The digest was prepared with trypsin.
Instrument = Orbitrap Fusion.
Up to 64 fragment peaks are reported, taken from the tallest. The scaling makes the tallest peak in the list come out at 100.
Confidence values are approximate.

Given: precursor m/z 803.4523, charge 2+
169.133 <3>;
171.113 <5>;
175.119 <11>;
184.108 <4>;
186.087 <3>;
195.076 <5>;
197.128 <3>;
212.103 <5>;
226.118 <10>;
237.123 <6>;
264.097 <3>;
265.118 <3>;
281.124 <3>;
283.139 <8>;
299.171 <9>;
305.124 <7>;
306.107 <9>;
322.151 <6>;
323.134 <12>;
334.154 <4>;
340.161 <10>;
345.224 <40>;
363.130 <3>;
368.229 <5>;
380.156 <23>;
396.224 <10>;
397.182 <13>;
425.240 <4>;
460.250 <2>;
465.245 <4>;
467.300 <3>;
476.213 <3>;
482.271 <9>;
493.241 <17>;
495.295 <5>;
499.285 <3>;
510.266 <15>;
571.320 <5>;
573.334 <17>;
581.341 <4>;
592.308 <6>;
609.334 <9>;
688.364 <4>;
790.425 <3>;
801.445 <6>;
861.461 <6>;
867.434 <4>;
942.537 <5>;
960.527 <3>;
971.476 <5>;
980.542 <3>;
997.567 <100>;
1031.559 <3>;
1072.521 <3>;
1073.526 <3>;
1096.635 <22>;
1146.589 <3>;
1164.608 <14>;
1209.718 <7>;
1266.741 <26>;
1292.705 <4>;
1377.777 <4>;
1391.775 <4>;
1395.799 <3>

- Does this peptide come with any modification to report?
  No modifications to list.

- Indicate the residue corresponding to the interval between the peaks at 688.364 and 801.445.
  The gap comes to 113.081. The residue that fits is leucine or isoleucine (L/I), residue mass 113.084.

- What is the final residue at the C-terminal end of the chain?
  That is arginine (R).

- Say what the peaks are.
  175.119 y1 | 345.224 y3 | 460.250 y4 | 573.334 y5 | 688.364 y6 | 801.445 y7 | 997.567 y9 | 499.285 y9^2 | 1096.635 y10 | 1209.718 y11 | 1266.741 y12 | 212.103 b2 | 340.161 b3 | 397.182 b4 | 510.266 b5 | 609.334 b6 | 980.542 y9-NH3 | 1377.777 y13-NH3 | 195.076 b2-NH3 | 322.151 b3-H2O | 323.134 b3-NH3 | 380.156 b4-NH3 | 493.241 b5-NH3 | 592.308 b6-NH3 | 184.108 a2 | 482.271 a5 | 581.341 a6 | 169.133 internal VP-CO | 171.113 internal GL | 186.087 internal QG | 197.128 internal VP | 226.118 internal PQ | 283.139 internal PQG | 299.171 internal QGL | 396.224 internal PQGL | 425.240 internal PVLD | 495.295 internal PQGLV

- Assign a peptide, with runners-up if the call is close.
  NPQGLVPVLDIDGLR
Reliability: very strong

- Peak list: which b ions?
  b2, b3, b4, b5 and b6.

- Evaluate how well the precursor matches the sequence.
  m/z calculated: 803.4516. Resulting error: +0.9 ppm.